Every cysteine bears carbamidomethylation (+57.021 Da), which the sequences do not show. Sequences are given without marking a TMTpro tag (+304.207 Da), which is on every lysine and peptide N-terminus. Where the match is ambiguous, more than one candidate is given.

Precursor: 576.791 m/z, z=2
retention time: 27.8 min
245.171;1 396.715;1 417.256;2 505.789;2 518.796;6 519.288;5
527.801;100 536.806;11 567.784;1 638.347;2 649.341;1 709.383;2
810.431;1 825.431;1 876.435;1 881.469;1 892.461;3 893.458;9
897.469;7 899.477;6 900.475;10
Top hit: unidentified
Precursor neutral mass: 1151.567 Da

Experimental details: Material from Homo sapiens was analysed. Sample conditions: run type: fraction series; extract: Fe-NTA phosphopeptide enrichment; fraction: 4. The peptides come from proteins digested with trypsin. Acquisition: HCD on Orbitrap Ascend.